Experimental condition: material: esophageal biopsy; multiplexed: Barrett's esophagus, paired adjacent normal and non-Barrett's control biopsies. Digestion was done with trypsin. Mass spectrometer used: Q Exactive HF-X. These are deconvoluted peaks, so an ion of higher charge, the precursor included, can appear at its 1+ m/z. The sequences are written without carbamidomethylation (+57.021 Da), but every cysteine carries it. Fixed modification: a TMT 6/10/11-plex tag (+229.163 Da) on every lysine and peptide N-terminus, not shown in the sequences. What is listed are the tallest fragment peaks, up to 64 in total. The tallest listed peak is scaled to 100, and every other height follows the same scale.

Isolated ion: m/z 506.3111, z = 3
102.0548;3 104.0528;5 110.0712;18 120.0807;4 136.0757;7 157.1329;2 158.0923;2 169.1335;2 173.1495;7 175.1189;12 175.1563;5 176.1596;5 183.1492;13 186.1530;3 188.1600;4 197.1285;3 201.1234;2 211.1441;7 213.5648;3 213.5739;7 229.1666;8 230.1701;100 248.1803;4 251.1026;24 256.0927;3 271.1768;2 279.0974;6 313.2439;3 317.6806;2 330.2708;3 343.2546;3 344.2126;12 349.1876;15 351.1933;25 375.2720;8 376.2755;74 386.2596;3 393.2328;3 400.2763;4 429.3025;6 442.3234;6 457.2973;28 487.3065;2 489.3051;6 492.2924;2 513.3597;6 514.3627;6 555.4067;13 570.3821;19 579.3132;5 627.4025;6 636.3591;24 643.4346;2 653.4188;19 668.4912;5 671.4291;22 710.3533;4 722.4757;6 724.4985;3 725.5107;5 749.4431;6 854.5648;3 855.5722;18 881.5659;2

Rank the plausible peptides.
NLLTPLMEK (99%)

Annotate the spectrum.
E immonium = 102.0548 | M immonium = 104.0528 | whole tag = 230.1701 | b1 = 344.2126 | y1 = 376.2755 | a2 = 429.3025 | b2 = 457.2973 | y2-H2O = 487.3065 | b3 = 570.3821 | y3 = 636.3591 | a4 = 643.4346 | b4-H2O = 653.4188 | b4 = 671.4291 | y4 = 749.4431 | b6 = 881.5659

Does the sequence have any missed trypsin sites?
No missed sites.

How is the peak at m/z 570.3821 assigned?
m/z 570.3821: b3, the first 3 residues (NLL), charge 1+.

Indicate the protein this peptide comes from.
Exportin-T (XPOT, O43592), residues 619 to 627.